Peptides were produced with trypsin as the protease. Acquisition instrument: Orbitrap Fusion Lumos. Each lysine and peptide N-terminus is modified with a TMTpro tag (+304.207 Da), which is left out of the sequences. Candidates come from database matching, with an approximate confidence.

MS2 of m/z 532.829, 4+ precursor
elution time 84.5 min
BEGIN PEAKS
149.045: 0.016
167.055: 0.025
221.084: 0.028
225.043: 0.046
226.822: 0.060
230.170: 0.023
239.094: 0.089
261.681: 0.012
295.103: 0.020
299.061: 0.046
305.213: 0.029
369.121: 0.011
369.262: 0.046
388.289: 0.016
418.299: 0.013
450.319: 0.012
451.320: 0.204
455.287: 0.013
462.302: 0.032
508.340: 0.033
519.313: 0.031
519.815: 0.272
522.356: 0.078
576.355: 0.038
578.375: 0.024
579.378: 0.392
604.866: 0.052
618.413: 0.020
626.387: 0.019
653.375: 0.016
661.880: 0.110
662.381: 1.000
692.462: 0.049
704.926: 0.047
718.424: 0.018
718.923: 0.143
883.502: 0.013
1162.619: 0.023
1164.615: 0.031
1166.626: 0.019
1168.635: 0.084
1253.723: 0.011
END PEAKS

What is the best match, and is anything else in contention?
1. KWDLGDILGAK: 99%

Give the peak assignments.
- 451.32: y_1 +K
- 522.36: y_2 +A
- 261.68: y_2++
- 579.38: y_3 +G
- 692.46: y_4 +L
- 369.26: b_1++ +K
- 462.30: b_2++ +W
- 519.82: b_3++ +D
- 576.36: b_4++ +L
- 604.87: b_5++ +G
- 662.38: b_6++ +D
- 718.92: b_7++ +I
- 653.38: b_6-H2O++
- 305.21: intact tag

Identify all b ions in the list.
b1, b2, b3, b4, b5, b6 and b7.